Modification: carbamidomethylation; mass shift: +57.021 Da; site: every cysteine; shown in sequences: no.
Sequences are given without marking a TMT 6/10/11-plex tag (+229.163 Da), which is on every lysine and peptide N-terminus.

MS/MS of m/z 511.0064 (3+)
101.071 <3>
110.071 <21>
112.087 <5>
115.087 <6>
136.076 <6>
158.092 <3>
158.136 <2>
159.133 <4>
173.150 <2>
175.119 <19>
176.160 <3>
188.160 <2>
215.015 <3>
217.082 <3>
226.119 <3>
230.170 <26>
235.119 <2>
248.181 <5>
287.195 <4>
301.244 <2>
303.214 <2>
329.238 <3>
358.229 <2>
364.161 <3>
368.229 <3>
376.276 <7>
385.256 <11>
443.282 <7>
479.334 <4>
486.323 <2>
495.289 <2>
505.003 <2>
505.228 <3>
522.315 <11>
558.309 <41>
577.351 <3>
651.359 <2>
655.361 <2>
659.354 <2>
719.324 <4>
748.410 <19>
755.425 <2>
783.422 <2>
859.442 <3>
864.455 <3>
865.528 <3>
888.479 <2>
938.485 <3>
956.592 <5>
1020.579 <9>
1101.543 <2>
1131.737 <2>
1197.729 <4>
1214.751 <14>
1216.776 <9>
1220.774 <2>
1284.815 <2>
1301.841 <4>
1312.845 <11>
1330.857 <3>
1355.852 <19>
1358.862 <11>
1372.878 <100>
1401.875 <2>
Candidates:
1) GLGKGGAKR, probability 90%
Modified residues: only the fixed ones
Chemical formula: C59[13C]12H126N17[15N]3O16
Calculated monoisotopic mass: 1529.9974 Da
Share of listed intensity explained: 13%
Bond coverage: 3 of 8
Precursor neutral mass: 1529.997 Da
Peak identities:
101.071 <3> (?)
110.071 <21> (?)
112.087 <5> (immonium R-NH3)
115.087 <6> (?)
136.076 <6> (?)
158.092 <3> (y1-NH3)
158.136 <2> (?)
159.133 <4> (?)
173.150 <2> (?)
175.119 <19> (y1)
176.160 <3> (?)
188.160 <2> (?)
215.015 <3> (?)
217.082 <3> (?)
226.119 <3> (?)
230.170 <26> (cleaved tag)
235.119 <2> (?)
248.181 <5> (?)
287.195 <4> (b1)
301.244 <2> (?)
303.214 <2> (?)
329.238 <3> (?)
358.229 <2> (?)
364.161 <3> (?)
368.229 <3> (?)
376.276 <7> (?)
385.256 <11> (?)
443.282 <7> (?)
479.334 <4> (?)
486.323 <2> (?)
495.289 <2> (?)
505.003 <2> (prec-H2O 3+)
505.228 <3> (?)
522.315 <11> (?)
558.309 <41> (?)
577.351 <3> (?)
651.359 <2> (?)
655.361 <2> (?)
659.354 <2> (?)
719.324 <4> (?)
748.410 <19> (?)
755.425 <2> (?)
783.422 <2> (?)
859.442 <3> (?)
864.455 <3> (?)
865.528 <3> (?)
888.479 <2> (?)
938.485 <3> (?)
956.592 <5> (?)
1020.579 <9> (?)
1101.543 <2> (?)
1131.737 <2> (y7)
1197.729 <4> (?)
1214.751 <14> (?)
1216.776 <9> (?)
1220.774 <2> (?)
1284.815 <2> (?)
1301.841 <4> (?)
1312.845 <11> (?)
1330.857 <3> (?)
1355.852 <19> (?)
1358.862 <11> (?)
1372.878 <100> (?)
1401.875 <2> (?)

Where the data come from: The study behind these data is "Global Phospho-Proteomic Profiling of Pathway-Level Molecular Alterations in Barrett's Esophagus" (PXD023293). Species of origin: Homo sapiens. The sample: material: esophageal biopsy; multiplexed: Barrett's esophagus, paired adjacent normal and non-Barrett's control biopsies. Cleavage enzyme: trypsin. Acquired on Q Exactive HF-X. Note that fragments of known charge are reported as if singly charged.